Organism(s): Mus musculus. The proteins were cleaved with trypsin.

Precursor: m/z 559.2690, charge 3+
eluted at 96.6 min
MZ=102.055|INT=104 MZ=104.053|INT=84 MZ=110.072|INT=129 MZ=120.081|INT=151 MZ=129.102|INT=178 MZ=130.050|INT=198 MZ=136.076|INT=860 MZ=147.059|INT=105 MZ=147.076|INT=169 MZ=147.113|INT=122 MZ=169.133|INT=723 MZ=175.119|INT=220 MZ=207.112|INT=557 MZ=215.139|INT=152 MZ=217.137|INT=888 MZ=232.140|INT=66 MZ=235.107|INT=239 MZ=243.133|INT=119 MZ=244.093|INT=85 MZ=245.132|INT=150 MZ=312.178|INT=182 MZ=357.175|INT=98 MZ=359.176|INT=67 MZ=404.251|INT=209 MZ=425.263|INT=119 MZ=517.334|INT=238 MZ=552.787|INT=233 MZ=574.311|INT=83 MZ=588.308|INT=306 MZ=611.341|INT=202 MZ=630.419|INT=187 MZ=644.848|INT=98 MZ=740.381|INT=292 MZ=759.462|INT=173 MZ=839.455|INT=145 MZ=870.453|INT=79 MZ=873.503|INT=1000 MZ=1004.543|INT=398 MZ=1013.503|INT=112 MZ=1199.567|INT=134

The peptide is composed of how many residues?
13 residues long.

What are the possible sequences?
AYLEGEC(+71.04)VEWLHR (confidence 90%)

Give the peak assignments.
imm. Y at 136.076 | a(2) at 207.112 | y(5) at 740.381 | b(2) at 235.107 | y(1) at 175.119 | y(4) at 611.341 | y(2) at 312.178 | y(6) at 839.455 | y(9) at 1199.567 | imm. H at 110.072 | y(3) at 425.263 | y(7) at 1013.503 | imm. E at 102.055

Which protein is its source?
H-2 class I histocompatibility antigen, D-B alpha chain (H2-D1, P01899), residues 182 to 194 (not unique: other genes encoding it, 6).

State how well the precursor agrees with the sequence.
Against the calculated m/z of 559.2681, the error is +1.6 ppm.

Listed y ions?
y1, y2, y3, y4, y5, y6, y7 and y9.

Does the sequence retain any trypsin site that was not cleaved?
Zero.